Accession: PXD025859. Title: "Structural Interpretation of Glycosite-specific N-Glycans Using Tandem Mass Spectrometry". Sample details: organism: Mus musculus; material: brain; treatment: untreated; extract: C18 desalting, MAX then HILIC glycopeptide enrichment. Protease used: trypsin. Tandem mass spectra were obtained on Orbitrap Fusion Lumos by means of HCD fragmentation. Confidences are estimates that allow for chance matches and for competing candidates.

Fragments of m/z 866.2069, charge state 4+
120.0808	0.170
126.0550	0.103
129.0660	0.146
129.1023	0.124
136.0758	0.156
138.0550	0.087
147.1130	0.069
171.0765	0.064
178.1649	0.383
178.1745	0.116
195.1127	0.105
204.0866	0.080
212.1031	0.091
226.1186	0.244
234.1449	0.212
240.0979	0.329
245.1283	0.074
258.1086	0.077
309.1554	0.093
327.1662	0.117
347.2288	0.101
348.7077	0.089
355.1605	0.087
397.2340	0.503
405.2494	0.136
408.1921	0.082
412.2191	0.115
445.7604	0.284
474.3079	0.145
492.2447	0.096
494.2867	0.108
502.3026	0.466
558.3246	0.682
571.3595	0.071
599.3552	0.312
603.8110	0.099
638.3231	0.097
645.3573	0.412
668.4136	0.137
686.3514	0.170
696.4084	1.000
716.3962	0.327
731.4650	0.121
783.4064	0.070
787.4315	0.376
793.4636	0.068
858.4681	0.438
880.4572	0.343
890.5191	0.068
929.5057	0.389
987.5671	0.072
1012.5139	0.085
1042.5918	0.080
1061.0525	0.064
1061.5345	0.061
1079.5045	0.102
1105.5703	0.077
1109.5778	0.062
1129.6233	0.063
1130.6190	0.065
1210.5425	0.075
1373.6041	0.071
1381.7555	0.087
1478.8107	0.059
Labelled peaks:
- 129.1023: y(1)-H2O
- 147.1130: y(1)
- 212.1031: internal-PGG
- 234.1449: y(2)
- 240.0979: b(2)-H2O
- 258.1086: b(2)
- 327.1662: a(3)
- 347.2288: y(3)
- 355.1605: b(3)
- 405.2494: internal-PPPL
- 412.2191: internal-PGGLS
- 492.2447: internal-PPPEA
- 502.3026: internal-PPPPL
- 558.3246: y(6)
- 599.3552: internal-PPPPPL
- 645.3573: y(7)
- 716.3962: y(8)
- 787.4315: y(9)
- 858.4681: y(10)
- 929.5057: y(11)
- 1012.5139: y(22)++
- 1042.5918: y(12)
- 1061.0525: y(23)++
- 1109.5778: y(24)++
- 1129.6233: y(13)
- 1130.6190: y(13) isotope
Top candidate: [Acetyl]-SQPPPPPPLPPPPPPPEAPQTSSSLAAAASPGGLSK
Confidence in the match: 90%
Other possibilities: none
Modifications: acetylation on the N-terminus | Protein's organism: Mus musculus | Order not shown by the fragments: S1-Q2, P4-P12, P15-S23, P31-G33